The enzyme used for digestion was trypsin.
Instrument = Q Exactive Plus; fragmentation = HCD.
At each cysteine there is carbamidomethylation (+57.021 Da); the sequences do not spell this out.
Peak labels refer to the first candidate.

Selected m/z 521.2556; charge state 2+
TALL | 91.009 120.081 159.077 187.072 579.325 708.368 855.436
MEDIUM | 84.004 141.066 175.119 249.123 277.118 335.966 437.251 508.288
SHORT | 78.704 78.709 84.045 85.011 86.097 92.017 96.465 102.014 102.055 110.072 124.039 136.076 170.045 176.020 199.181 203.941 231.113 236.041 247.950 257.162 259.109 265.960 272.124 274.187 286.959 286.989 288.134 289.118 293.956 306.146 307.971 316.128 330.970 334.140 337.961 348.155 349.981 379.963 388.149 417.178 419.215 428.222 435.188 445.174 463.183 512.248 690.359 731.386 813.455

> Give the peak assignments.
175.119 = y(1) +R, 274.187 = y(2) +V, 437.251 = y(3) +Y, 508.288 = y(4) +A, 579.325 = y(5) +A, 708.368 = y(6) +E, 855.436 = y(7) +F, 428.222 = y(7)²⁺, 187.072 = b(2) +GE, 334.140 = b(3) +F, 463.183 = b(4) +E, 257.162 = y(2)-NH3, 690.359 = y(6)-H2O, 419.215 = y(7)-H2O²⁺, 316.128 = b(3)-H2O, 445.174 = b(4)-H2O, 159.077 = a(2), 306.146 = a(3), 435.188 = a(4), 512.248 = precursor-H2O²⁺, 249.123 = int EF-CO, 259.109 = int EF-H2O, 272.124 = int EAA, 277.118 = int EF, 348.155 = int FEA, 84.045 = immonium E-H2O, 102.055 = immonium E, 120.081 = immonium F, 136.076 = immonium Y

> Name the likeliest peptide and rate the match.
GEFEAAYVR, 0.99

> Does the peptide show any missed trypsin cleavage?
None.